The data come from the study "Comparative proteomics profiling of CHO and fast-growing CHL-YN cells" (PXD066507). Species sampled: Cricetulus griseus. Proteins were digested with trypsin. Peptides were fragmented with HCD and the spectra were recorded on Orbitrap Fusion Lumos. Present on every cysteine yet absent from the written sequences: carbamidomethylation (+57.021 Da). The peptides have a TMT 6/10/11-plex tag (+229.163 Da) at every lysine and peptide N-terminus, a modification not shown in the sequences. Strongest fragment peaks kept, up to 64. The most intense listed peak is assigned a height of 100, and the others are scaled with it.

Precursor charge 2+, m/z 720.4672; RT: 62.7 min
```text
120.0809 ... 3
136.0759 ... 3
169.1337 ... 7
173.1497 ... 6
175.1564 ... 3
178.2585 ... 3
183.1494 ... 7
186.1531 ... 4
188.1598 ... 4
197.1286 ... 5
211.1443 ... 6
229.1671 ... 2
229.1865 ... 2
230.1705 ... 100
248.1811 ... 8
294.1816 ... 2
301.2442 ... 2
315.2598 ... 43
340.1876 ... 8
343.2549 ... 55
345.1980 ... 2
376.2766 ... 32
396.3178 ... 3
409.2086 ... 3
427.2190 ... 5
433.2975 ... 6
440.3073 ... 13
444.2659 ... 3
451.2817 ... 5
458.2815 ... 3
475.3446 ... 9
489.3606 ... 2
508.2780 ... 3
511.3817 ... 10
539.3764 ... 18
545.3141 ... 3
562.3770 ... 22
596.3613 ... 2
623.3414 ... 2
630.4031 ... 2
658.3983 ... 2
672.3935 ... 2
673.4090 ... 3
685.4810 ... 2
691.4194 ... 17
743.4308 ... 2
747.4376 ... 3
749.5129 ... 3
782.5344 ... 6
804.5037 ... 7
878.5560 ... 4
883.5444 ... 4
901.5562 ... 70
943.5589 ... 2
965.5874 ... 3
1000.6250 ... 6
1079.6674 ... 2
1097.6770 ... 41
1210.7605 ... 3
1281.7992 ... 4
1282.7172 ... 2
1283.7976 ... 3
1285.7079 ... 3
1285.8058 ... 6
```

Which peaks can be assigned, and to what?
376.2766 [y1], 475.3446 [y2], 562.3770 [y3], 691.4194 [y4], 804.5037 [y5], 901.5562 [y6], 451.2817 [y6^2+], 1000.6250 [y7], 1097.6770 [y8], 343.2549 [b1], 440.3073 [b2], 539.3764 [b3], 749.5129 [b5], 878.5560 [b6], 965.5874 [b7], 673.4090 [y4-H2O], 883.5444 [y6-H2O], 1079.6674 [y8-H2O], 315.2598 [a1], 511.3817 [a3], 169.1337 [internal-PV-CO], 183.1494 [internal-PL-CO], 197.1286 [internal-PV], 211.1443 [internal-PL], 294.1816 [internal-PVP], 340.1876 [internal-PLE], 427.2190 [internal-PLES], 623.3414 [internal-PVPLES], 230.1705 [intact tag]

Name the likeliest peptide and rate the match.
LPVPLESVK [firm, 99%]

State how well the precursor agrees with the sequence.
Computed m/z 720.4655, giving +2.3 ppm error.

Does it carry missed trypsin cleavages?
None.